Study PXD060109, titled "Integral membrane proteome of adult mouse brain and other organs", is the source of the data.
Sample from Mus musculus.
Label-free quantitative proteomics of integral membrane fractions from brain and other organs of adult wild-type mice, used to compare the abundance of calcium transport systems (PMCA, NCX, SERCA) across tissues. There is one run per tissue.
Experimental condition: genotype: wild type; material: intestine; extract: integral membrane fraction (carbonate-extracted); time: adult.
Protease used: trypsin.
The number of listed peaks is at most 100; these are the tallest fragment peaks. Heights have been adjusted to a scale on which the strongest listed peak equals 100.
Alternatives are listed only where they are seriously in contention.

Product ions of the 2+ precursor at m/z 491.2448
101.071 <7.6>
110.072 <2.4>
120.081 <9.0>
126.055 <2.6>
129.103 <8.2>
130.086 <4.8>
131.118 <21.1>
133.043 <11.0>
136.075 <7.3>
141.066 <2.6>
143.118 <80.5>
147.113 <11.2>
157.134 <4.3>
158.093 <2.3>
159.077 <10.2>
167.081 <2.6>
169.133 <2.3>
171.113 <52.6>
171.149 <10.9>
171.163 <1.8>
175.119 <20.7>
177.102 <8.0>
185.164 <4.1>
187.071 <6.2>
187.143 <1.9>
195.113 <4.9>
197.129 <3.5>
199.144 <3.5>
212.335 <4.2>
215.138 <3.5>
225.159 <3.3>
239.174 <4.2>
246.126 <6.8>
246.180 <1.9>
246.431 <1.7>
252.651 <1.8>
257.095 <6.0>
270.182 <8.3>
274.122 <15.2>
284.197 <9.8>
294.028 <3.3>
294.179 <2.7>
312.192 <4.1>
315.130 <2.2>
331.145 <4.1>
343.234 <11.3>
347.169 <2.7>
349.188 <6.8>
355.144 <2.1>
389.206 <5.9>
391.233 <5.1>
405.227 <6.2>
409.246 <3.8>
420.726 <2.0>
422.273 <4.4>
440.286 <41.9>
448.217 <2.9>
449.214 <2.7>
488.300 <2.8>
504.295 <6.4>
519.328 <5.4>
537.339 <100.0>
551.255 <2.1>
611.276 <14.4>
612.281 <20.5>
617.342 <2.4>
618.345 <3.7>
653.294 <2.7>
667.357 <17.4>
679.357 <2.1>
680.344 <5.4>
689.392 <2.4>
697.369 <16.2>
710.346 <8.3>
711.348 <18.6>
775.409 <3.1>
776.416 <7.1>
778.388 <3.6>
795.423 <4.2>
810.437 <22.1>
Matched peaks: 175.12 y1; 667.36 y5; 159.08 a2; 101.07 imm Q; 136.08 imm Y; 504.30 y4; 187.07 b2; 405.23 y3; 795.42 y6; 778.39 y6-NH3; 158.09 y1-NH3; 315.13 b3; 252.65 y4²⁺
Possible peptides:
1. DAQYVMVR: strong, 90%
Modifications: none
Chemical formula: C42H68N12O13S
Theoretical neutral mass: 980.4750 Da
Error: +0.1 ppm
Bond coverage: 5 of 7
Neutral mass: 980.475 Da
Residues the ladder does not order: D1-A2, M6-V7
Probably mixed in: AVLC[Carbamidomethyl]PPPVK, charge 2, m/z 490.78; its peaks: 147.11 y1; 171.11 b2; 246.18 y2; 284.20 b3; 343.23 y3; 440.29 y4; 537.34 y5; 697.37 y6